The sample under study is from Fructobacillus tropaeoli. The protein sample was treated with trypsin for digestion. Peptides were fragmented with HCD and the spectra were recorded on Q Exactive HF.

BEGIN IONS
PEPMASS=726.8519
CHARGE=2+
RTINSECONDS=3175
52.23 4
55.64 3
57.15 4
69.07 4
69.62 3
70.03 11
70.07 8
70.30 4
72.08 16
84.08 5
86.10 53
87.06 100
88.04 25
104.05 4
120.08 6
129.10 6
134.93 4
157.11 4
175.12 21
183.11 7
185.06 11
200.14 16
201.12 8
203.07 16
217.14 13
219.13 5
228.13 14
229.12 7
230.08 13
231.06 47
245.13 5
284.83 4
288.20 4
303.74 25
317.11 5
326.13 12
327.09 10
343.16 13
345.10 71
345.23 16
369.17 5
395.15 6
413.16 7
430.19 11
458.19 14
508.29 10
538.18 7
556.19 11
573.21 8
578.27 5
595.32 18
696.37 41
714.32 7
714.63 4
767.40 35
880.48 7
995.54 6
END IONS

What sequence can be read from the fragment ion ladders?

The precursor sits at m/z 726.8519 with charge 2+, so the neutral mass is 1451.689 Da.

y series, reading in from the C-terminus, initial value water plus a proton (19.018):
y1 175.12: +156.10 = R
y2 288.20: +113.08 = L/I
y3 345.23: +57.03 = G
y4 508.29: +163.06 = Y
y5 595.32: +87.03 = S
y6 696.37: +101.05 = T
y7 767.40: +71.03 = A
y8 880.48: +113.08 = L/I
Mass difference, last y ion to MH+: 572.22 = an open gap

The b ions, taken from the N-terminus, build up from a proton (1.007):
b2 231.06: +230.05 = a mass that would fit D + D
b3 345.10: +114.04 = N
b4 458.19: +113.09 = L/I
b5 573.21: +115.02 = D

That gives (230.05 Da)NLDLATSYGLR; these steps do not settle the rest. L is written for L/I.

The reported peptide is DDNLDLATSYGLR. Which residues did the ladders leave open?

Gap 230.05 -> DD (230.054)
The whole peptide comes to 1451.689 Da, against 1451.689 measured.

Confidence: 0.99
Ions assigned: 87.06 N immonium | 345.10 b3 | 86.10 L/I immonium | 231.06 b2 | 696.37 y6 | 767.40 y7 | 88.04 a1 | 175.12 y1 | 595.32 y5 | 203.07 a2 | 200.14 NL-28 internal | 345.23 y3 | 228.13 NL internal | 458.19 b4 | 230.08 DN internal | 343.16 DNL internal | 430.19 a4 | 556.19 b5-17 | 327.09 b3-18 | 508.29 y4 | 201.12 LD-28 internal | 573.21 b5 | 229.12 LD internal | 880.48 y8 | 317.11 a3 | 288.20 y2 | 157.11 y1-18